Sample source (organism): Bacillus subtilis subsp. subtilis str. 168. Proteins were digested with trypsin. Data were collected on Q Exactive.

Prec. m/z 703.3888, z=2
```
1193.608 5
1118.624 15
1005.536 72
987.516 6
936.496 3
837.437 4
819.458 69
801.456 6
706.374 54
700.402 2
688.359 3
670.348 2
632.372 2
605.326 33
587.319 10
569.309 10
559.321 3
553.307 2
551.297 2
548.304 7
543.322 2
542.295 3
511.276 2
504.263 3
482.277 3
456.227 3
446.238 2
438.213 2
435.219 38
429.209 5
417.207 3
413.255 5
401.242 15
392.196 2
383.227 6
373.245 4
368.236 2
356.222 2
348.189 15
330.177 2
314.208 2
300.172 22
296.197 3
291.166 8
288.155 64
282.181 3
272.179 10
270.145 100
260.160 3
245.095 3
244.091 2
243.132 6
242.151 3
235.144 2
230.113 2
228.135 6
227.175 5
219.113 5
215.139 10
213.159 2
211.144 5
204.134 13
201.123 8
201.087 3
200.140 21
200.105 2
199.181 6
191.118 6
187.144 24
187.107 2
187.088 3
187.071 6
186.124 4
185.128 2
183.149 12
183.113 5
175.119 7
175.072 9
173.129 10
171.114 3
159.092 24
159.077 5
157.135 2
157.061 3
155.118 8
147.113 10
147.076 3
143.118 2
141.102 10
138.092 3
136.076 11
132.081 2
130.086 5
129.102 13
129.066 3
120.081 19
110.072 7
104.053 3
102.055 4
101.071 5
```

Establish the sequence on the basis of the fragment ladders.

The precursor's neutral mass is 1404.763 Da, given m/z 703.3888 and charge 2+.

Starting from water plus a proton (19.018), the y series reads from the C-terminus:
y1 147.113: +128.095 = K
y2 204.134: +57.021 = G
y3 291.166: +87.032 = S
y4 348.189: +57.023 = G
y5 435.219: +87.030 = S
y6 548.304: +113.085 = L/I
y7 605.326: +57.022 = G
y8 706.374: +101.048 = T
y9 819.458: +113.084 = L/I
y10 1005.536: +186.078 = W
y11 1118.624: +113.088 = L/I
Remainder from the last y ion to MH+: 287.15 = a gap that may be M + R, or T + W (this step gives no order)

Series: b; read from: N-terminus; start: a proton (1.007):
b2 175.072: +174.065 = a gap that may be A + C, or S + S (this step gives no order)
b3 288.155: +113.083 = L/I
b4 401.242: +113.087 = L/I
b5 587.319: +186.077 = W
b6 700.402: +113.083 = L/I
b7 801.456: +101.054 = T

Together the steps give [174.065 Da]LLWLTGLSGSGK, with each open stretch written as its mass. L = Leu or Ile.

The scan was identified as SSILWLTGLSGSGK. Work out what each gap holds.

Gap 174.065 -> SS (174.064)
Calculated mass 1404.761 Da; observed 1404.763 Da.

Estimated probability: 0.99
Annotation: b3-18 = 270.145, y10 = 1005.536, y9 = 819.458, b3 = 288.155, y8 = 706.374, y5 = 435.219, y7 = 605.326, internal LT-28 = 187.144, imm W = 159.092, internal LW = 300.172, y4 = 348.189, y11 = 1118.624, b4 = 401.242, y1-18 = 129.102, y2 = 204.134, b5-18 = 569.309, b5 = 587.319, internal LT = 215.139, y1 = 147.113, internal SI-28 = 173.129, b2 = 175.072, internal SI = 201.123, y3 = 291.166, y6 = 548.304, b7 = 801.456, internal IL-28 = 199.181, b4-18 = 383.227, y1-17 = 130.086, internal SI-18 = 183.113, internal TG = 159.077, internal ILW = 413.255, internal IL = 227.175, a4 = 373.245, y2-18 = 186.124, a3 = 260.160, b2-18 = 157.061, y8-18 = 688.359, a2 = 147.076, internal SIL-18 = 296.197, internal GL = 171.114, y5-18 = 417.207, a5 = 559.321, internal GL-28 = 143.118, y2-17 = 187.107, internal SIL = 314.208, b6 = 700.402, y11-17(2+) = 551.297, y4-18 = 330.177